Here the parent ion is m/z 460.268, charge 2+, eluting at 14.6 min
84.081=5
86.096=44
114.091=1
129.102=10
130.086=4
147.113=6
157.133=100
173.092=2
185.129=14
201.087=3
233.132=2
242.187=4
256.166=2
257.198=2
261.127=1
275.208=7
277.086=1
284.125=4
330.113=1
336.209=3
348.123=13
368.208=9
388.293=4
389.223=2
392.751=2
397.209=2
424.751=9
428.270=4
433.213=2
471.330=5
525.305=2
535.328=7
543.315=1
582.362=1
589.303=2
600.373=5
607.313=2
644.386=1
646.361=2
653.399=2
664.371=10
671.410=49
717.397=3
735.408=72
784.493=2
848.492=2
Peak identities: y1 +K (147.113), y2 +K (275.208), y3 +L (388.293), y4 +M[Oxidation] (535.328), y5 +E (664.371), y6 +A (735.408), y6++ (368.208), y7 +I (848.492), y7++ (424.751), b2 +AI (185.129), b3 +A (256.166), y1-H2O (129.102), y1-NH3 (130.086), y2-H2O (257.198), y4-CH4SO (471.330), y5-CH4SO (600.373), y5-H2O (646.361), y6-CH4SO (671.410), y6-H2O (717.397), y6-CH4SO++ (336.209), y7-CH4SO (784.493), y7-CH4SO++ (392.751), a2 (157.133), precursor-CH4SO++ (428.270), internal AE-CO (173.092), internal AE (201.087), internal M[Oxidation]L-CO (233.132), internal LK (242.187), internal M[Oxidation]L (261.127), internal EM[Oxidation] (277.086), internal AEM[Oxidation]-H2O (330.113), internal AEM[Oxidation] (348.123), internal M[Oxidation]LK (389.223), immonium K-NH3 (84.081), immonium L/I (86.096)
Plausible peptides:
1) AIAEM[Oxidation]LKK [very strong, 99%]
Modified residues: oxidation on M5 | Chemical formula: C40H74N10O12S | Calculated monoisotopic mass: 918.5208 Da | Matched intensity: 95% | Backbone bonds with an ion: 7 of 7 | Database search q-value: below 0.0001 | Protein match: Protein NLRC3 (KIW84_023345, A0A9D4YDX6) | Position in protein: 277-284 | Residues whose order the peaks leave open: none

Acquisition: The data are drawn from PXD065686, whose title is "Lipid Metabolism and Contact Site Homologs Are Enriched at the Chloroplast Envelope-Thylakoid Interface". The origin of the sample is Lathyrus oleraceus. The sample: material: chloroplast membrane fraction; extract: sucrose gradient membrane fraction, in-gel tryptic digest. The digesting enzyme was trypsin. Analysis was carried out on Orbitrap Eclipse.